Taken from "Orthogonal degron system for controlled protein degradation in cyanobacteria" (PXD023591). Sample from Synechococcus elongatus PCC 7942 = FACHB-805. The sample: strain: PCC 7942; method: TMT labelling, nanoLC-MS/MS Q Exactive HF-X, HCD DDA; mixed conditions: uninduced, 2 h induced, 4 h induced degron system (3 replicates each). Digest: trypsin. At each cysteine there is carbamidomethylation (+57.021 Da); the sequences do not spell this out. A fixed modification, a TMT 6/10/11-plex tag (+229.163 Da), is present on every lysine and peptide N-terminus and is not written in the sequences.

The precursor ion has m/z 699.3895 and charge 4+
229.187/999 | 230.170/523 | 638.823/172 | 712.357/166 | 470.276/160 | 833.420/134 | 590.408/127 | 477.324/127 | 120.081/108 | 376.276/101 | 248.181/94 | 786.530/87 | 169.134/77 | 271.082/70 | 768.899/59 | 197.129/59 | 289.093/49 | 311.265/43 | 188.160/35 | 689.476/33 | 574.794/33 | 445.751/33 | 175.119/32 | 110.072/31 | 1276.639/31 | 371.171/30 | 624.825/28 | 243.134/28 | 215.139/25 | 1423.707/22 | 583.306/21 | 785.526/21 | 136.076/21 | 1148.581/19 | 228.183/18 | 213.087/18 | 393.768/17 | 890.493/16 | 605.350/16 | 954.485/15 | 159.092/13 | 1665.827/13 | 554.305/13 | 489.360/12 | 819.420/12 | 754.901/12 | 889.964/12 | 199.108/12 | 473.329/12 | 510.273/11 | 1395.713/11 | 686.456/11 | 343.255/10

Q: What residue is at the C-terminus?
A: That is lysine (K).

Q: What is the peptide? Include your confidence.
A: RFLEDEEQFIEIETPVLTK, 99%

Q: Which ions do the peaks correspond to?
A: imm F = 120.081, cleaved tag = 230.170, y1 = 376.276, y5(2+) = 393.768, b5(2+) = 445.751, y2 = 477.324, b6(2+) = 510.273, b7(2+) = 574.794, y3 = 590.408, b8(2+) = 638.823, y4 = 689.476, b9(2+) = 712.357, b10(2+) = 768.899, y5 = 786.530, b11(2+) = 833.420, b12(2+) = 889.964, b5 = 890.493, b13(2+) = 954.485, b7 = 1148.581, b8 = 1276.639, a9 = 1395.713, b9 = 1423.707, b11 = 1665.827

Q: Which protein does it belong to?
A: Aspartate--tRNA(Asp/Asn) ligase (aspS, Q31NM6), residues 156 to 174 (shared; other genes: 1).

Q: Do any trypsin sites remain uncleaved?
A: 1 left uncut: after R1.